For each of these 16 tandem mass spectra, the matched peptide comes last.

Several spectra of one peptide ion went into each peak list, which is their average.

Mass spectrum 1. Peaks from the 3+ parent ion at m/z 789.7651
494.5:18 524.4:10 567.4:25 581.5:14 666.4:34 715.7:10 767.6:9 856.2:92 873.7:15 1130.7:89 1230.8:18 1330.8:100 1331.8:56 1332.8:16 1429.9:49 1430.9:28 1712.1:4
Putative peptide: EEIGLDPALVTVVASLEHFLSK [0.90]
Modifications: none
Intensity explained: 80%
Marked peaks:
  494.5 y4
  524.4 b5-H2O
  715.7 y13^2+
  856.2 y16^2+
  873.7 y7
  1130.7 y10
  1330.8 y12
  1331.8 y12 M+1
  1429.9 y13
  1430.9 y13 M+1

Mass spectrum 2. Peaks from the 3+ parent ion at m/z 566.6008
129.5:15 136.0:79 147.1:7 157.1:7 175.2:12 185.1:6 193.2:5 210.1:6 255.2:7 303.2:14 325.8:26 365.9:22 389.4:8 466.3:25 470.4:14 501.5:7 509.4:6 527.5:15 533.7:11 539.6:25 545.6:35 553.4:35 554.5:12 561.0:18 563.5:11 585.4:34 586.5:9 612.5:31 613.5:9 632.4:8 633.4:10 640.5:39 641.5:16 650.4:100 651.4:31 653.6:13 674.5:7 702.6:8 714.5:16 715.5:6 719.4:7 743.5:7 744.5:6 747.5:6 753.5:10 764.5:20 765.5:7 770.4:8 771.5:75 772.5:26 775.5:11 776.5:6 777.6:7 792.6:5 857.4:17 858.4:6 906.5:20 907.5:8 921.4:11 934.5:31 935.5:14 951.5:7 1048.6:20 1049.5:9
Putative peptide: DRVVDEGYNPSYGAR [0.99]
Modifications: none
Intensity explained: 61%
Marked peaks:
  136.0 immonium Y
  175.2 y1
  255.2 b2-NH3
  303.2 y3
  325.8 y6^2+
  466.3 y4
  470.4 b4
  553.4 y5
  554.5 y5 M+1
  561.0 parent-H2O^3+
  585.4 b5
  586.5 b5 M+1
  632.4 y6-H2O
  633.4 y6-NH3
  650.4 y6
  651.4 y6 M+1
  714.5 b6
  715.5 b6 M+1
  747.5 y7-NH3
  753.5 b7-H2O or b14-H2O^2+
  764.5 y7
  765.5 y7 M+1
  771.5 b7
  772.5 b7 M+1
  934.5 b8
  935.5 b8 M+1
  1048.6 b9
  1049.5 b9 M+1

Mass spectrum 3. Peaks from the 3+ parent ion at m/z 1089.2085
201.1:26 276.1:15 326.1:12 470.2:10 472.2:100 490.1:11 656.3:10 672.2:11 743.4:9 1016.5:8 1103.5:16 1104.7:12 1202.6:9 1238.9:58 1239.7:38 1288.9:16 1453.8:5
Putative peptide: AETESGDVGPLVTEADIQ[+0.9840]HIVSSWTGIPVEK [0.90]
Modifications: deamidation on Q18
Intensity explained: 79%
Marked peaks:
  201.1 b2
  276.1 y2
  472.2 y4
  490.1 a5
  672.2 b7-H2O
  743.4 y7
  1016.5 y9
  1103.5 y10
  1104.7 y10 M+1
  1202.6 y11
  1238.9 y23^2+
  1288.9 y24^2+

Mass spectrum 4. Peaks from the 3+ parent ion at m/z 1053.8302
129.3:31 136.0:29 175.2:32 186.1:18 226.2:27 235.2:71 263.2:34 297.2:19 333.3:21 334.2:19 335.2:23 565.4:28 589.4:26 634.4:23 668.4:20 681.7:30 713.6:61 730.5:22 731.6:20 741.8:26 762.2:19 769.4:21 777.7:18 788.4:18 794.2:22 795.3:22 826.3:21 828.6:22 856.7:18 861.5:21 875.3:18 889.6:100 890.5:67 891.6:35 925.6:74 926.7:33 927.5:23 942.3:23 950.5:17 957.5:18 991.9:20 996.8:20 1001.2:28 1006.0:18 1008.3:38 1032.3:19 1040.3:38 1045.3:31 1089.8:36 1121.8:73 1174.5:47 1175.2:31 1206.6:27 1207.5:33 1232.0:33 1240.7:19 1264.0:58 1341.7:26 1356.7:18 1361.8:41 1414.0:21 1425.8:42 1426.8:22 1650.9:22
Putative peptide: DFADNANGLYSAQAAPKPPAAM[+15.9949]YTITEGMK [0.98]
Modifications: oxidation on M22
Intensity explained: 42%
Marked peaks:
  129.3 y1-H2O
  136.0 immonium Y
  235.2 a2
  263.2 b2
  335.2 y3
  565.4 y5
  634.4 b6
  713.6 y13^2+
  730.5 b7-H2O
  777.7 y14^2+
  788.4 b8-NH3
  826.3 y15^2+
  861.5 y16^2+
  991.9 b20-H2O^2+
  996.8 y19^2+
  1040.3 y20^2+
  1089.8 y9
  1121.8 y21^2+
  1206.6 y23^2+
  1232.0 y11
  1264.0 y24^2+
  1414.0 y27^2+
  1425.8 y13
  1426.8 y13 M+1
  1650.9 y15

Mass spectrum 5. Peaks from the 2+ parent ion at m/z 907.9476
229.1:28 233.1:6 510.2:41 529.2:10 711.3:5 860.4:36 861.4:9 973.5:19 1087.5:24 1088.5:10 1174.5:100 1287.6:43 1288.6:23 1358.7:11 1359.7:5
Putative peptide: EVNNAISNLDGIDLDGR [0.90]
Modifications: none
Intensity explained: 96%
Marked peaks:
  229.1 b2
  510.2 b5-H2O
  711.3 b7-NH3
  860.4 y8
  861.4 y8 M+1
  973.5 y9
  1087.5 y10
  1088.5 y10 M+1
  1174.5 y11
  1287.6 y12
  1288.6 y12 M+1
  1358.7 y13
  1359.7 y13 M+1

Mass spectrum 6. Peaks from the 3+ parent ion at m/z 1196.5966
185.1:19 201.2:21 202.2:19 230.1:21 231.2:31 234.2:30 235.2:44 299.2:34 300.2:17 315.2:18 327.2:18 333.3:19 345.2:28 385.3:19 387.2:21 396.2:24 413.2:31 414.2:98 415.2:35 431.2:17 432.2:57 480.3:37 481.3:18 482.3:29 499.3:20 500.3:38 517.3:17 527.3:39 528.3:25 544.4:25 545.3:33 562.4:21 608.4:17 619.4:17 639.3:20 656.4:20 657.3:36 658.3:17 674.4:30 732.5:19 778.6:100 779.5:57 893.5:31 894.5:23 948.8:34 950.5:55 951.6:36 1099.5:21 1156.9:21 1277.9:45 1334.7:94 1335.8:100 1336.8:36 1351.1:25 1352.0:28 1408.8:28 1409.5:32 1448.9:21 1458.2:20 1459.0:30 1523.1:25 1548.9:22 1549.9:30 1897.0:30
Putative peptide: DDNSLEVDFGALDLSTPHLTLPSSIGN[+0.9840]GLQFVSK [0.98]
Modifications: deamidation on N27
Intensity explained: 56%
Marked peaks:
  231.2 b2
  234.2 y2
  315.2 y3-H2O
  327.2 b3-H2O
  333.3 y3
  345.2 b3
  387.2 b7^2+
  414.2 b4-H2O
  415.2 b4-H2O M+1
  432.2 b4
  480.3 y4
  527.3 b5-H2O
  545.3 b5
  608.4 y5
  619.4 y12^2+
  656.4 b6-H2O
  657.3 b6-NH3
  658.3 b6-NH3 M+1
  674.4 b6
  778.6 y7
  779.5 y7 M+1
  893.5 y8
  948.8 y18^2+
  950.5 y9
  951.6 y9 M+1
  1099.5 y21^2+
  1156.9 y22^2+
  1334.7 y13
  1351.1 y26^2+
  1448.9 y28-H2O^2+
  1458.2 y28^2+
  1548.9 y15

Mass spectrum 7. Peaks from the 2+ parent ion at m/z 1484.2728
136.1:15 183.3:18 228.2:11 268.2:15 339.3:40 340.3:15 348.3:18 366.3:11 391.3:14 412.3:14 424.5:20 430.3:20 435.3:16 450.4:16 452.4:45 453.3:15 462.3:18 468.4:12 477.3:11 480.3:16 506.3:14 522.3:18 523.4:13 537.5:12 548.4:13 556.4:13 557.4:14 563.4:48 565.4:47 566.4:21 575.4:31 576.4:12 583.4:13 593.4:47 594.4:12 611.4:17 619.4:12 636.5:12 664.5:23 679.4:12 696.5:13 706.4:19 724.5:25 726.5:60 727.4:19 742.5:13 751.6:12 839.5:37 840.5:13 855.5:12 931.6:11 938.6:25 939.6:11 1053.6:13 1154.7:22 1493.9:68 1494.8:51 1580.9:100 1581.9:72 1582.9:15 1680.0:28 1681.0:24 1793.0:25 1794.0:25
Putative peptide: ALSSAYMPIGAILVSPEITDVIYSQSNK [0.99]
Modifications: none
Intensity explained: 61%
Marked peaks:
  136.1 immonium Y
  348.3 y3
  412.3 b5-H2O
  430.3 b5
  563.4 y5
  565.4 a6
  575.4 b6-H2O
  576.4 b6-H2O M+1
  593.4 b6
  594.4 b6 M+1
  696.5 a7
  706.4 b7-H2O
  724.5 b7
  726.5 y6
  727.4 y6 M+1
  839.5 y7
  938.6 y8
  939.6 y8 M+1
  1053.6 y9
  1154.7 y10
  1493.9 y13
  1494.8 y13 M+1
  1580.9 y14
  1581.9 y14 M+1
  1680.0 y15
  1681.0 y15 M+1
  1793.0 y16
  1794.0 y16 M+1

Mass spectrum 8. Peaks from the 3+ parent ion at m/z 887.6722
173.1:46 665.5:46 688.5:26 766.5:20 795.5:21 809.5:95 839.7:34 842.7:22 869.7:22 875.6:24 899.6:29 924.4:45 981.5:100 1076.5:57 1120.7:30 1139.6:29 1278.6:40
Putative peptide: DGEDDFMHEMAEDGTGDGSTM[+15.9949]EIR [0.90]
Modifications: oxidation on M21
Intensity explained: 70%
Marked peaks:
  173.1 b2
  665.5 y5
  809.5 y7
  869.7 b16^2+
  924.4 y8
  981.5 y9
  1076.5 b9
  1139.6 y11
  1278.6 b11

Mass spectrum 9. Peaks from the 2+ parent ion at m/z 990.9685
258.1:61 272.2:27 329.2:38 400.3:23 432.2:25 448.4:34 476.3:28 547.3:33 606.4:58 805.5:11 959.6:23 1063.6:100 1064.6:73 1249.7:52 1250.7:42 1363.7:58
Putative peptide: AFAGEAANWSQELSAEATK [0.90]
Modifications: none
Intensity explained: 82%
Marked peaks:
  272.2 b3-H2O
  329.2 b4-H2O
  448.4 y4
  476.3 b5
  547.3 b6
  606.4 y6
  959.6 y9-NH3
  1063.6 y10
  1064.6 y10 M+1
  1249.7 y11
  1250.7 y11 M+1
  1363.7 y12

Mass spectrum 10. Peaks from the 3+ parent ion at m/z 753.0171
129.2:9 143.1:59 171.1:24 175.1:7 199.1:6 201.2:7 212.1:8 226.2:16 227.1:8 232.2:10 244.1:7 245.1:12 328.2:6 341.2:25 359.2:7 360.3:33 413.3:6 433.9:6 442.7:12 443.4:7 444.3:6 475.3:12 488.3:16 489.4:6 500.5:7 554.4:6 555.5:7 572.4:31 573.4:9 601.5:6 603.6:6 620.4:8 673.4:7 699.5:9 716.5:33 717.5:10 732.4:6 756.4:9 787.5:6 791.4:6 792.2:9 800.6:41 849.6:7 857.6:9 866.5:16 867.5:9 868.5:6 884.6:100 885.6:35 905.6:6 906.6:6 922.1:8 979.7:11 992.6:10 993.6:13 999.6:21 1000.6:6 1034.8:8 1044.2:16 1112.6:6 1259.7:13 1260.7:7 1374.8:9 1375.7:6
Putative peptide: AVEDENPQDFIDPNTPN[+0.9840]GRK [0.99]
Modifications: deamidation on N17
Intensity explained: 59%
Marked peaks:
  129.2 y1-H2O
  143.1 a2
  171.1 b2
  360.3 y3
  475.3 y4
  500.5 y9^2+
  554.4 y5-H2O
  572.4 y5
  673.4 y6
  787.5 y7
  791.4 y14-H2O^2+
  800.6 y14^2+
  857.6 y15^2+
  866.5 y8-H2O
  884.6 y8
  885.6 y8 M+1
  922.1 y16^2+
  979.7 y17^2+
  999.6 y9
  1000.6 y9 M+1
  1044.2 y18^2+
  1112.6 y10
  1259.7 y11
  1260.7 y11 M+1
  1374.8 y12
  1375.7 y12 M+1

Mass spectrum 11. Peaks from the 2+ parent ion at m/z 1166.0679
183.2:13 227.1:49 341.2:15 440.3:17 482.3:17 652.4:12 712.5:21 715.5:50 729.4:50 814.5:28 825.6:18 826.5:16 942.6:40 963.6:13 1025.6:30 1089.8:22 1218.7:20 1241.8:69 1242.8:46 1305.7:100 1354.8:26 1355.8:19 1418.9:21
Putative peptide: ALPESWNDISEM[+15.9949]VQLQALDR [0.90]
Modifications: oxidation on M12
Intensity explained: 42%
Marked peaks:
  715.5 y6
  825.6 y7-H2O
  942.6 y8
  1025.6 y17^2+
  1089.8 y9
  1218.7 y10
  1305.7 y11
  1418.9 y12

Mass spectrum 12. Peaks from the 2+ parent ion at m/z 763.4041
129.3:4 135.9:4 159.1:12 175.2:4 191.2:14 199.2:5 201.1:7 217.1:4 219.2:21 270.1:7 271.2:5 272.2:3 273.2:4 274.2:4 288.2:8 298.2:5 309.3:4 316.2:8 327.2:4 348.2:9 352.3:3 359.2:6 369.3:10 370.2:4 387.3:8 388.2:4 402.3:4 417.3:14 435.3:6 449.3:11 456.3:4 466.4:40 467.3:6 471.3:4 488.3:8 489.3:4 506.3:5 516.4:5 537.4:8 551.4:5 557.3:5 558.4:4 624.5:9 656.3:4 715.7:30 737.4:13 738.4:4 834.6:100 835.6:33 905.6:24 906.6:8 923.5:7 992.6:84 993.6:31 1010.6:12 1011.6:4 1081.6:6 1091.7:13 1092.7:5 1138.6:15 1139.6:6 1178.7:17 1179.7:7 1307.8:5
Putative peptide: FAESVSAPLSAPPPR [0.99]
Modifications: none
Intensity explained: 70%
Marked peaks:
  175.2 y1
  191.2 a2
  201.1 b2-H2O
  219.2 b2
  348.2 b3
  352.3 y3-NH3
  369.3 y3
  417.3 b4-H2O
  435.3 b4
  449.3 y4-NH3
  466.4 y4
  467.3 y4 M+1
  506.3 a5
  516.4 b5-H2O
  537.4 y5
  624.5 y6
  737.4 y7
  738.4 y7 M+1
  834.6 y8
  835.6 y8 M+1
  905.6 y9
  906.6 y9 M+1
  992.6 y10
  993.6 y10 M+1
  1091.7 y11
  1092.7 y11 M+1
  1178.7 y12
  1179.7 y12 M+1
  1307.8 y13

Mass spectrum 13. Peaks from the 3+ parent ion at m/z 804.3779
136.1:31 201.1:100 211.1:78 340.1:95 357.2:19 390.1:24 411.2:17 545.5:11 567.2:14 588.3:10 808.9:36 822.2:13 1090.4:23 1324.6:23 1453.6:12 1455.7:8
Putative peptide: EVPIEVQYESFGTYHEIYAH [0.90]
Modifications: none
Intensity explained: 71%
Marked peaks:
  136.1 immonium Y
  201.1 a2
  211.1 b2-H2O
  390.1 y3
  411.2 a4
  588.3 b10^2+
  808.9 y13^2+
  822.2 b14^2+
  1090.4 y9
  1324.6 y11
  1453.6 y12

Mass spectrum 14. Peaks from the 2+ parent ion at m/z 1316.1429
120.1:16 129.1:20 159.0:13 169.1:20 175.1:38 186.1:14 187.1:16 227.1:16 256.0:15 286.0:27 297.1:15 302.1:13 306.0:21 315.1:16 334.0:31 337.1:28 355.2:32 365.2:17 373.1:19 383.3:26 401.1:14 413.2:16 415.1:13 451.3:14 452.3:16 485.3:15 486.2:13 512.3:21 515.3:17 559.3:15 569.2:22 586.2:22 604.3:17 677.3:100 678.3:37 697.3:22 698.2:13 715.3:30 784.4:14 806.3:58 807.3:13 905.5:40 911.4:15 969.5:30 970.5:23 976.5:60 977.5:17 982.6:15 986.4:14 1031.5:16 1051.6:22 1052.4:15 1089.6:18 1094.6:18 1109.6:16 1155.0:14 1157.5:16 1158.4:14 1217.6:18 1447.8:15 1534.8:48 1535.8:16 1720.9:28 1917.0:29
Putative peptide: EDGVEGQPVSVSTEQIAVEPELYR [0.99]
Modifications: none
Intensity explained: 53%
Marked peaks:
  175.1 y1
  227.1 b2-H2O
  302.1 b3
  383.3 b4-H2O
  401.1 b4
  451.3 y3
  512.3 b5-H2O
  559.3 a6
  569.2 b6-H2O
  677.3 y5
  678.3 y5 M+1
  697.3 b7-H2O
  715.3 b7
  806.3 y6
  807.3 y6 M+1
  905.5 y7
  911.4 b9
  976.5 y8
  977.5 y8 M+1
  1051.6 y19^2+
  1089.6 y9
  1217.6 y10
  1447.8 y12
  1534.8 y13
  1535.8 y13 M+1
  1720.9 y15
  1917.0 y17

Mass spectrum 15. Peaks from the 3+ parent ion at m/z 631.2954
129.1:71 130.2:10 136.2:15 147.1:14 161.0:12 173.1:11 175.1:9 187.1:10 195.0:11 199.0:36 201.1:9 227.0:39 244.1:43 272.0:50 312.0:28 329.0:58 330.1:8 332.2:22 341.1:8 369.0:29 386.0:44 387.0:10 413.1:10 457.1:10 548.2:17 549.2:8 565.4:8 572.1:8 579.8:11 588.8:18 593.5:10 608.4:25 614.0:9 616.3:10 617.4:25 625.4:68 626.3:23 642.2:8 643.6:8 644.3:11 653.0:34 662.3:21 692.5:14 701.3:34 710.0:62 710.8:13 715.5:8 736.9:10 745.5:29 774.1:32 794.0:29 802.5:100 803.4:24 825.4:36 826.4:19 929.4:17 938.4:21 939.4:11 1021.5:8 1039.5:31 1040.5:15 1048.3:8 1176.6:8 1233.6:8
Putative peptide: C[+57.0215]QGGANAGHTIYNSEGKK [0.99]
Modifications: carbamidomethylation on C1
Intensity explained: 65%
Marked peaks:
  129.1 y1-H2O
  136.2 immonium Y
  147.1 y1
  272.0 b2-NH3
  329.0 b3-NH3
  332.2 y3
  386.0 b4-NH3
  387.0 b4-NH3 M+1
  413.1 y7^2+
  457.1 b5-NH3
  548.2 y5
  549.2 y5 M+1
  572.1 y17-H2O^3+
  579.8 y10-H2O^2+
  588.8 y10^2+
  608.4 y11-H2O^2+
  617.4 y11^2+
  625.4 parent-H2O^3+
  642.2 b7-NH3
  653.0 y12^2+
  662.3 y6
  710.0 y13^2+
  745.5 y14^2+
  774.1 y15^2+
  802.5 y16^2+
  825.4 y7
  826.4 y7 M+1
  938.4 y8
  939.4 y8 M+1
  1021.5 y9-H2O
  1039.5 y9
  1040.5 y9 M+1
  1176.6 y10
  1233.6 y11

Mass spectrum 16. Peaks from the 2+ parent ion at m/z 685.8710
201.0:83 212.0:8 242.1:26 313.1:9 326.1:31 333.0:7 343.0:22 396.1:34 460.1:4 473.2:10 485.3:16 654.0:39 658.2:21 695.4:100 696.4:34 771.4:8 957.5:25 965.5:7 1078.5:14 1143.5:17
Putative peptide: EVNAM[+15.9949]DPLLKPK [0.90]
Modifications: oxidation on M5
Intensity explained: 72%
Marked peaks:
  201.0 a2
  212.0 b2-NH3
  326.1 b3-NH3
  343.0 b3
  396.1 b4-H2O
  485.3 y4
  658.2 b6-H2O
  695.4 y6
  696.4 y6 M+1
  957.5 y8

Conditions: The sample was obtained from Zea mays. How were the ions fragmented? By HCD. Expect fragment mass errors of up to 0.5 m/z.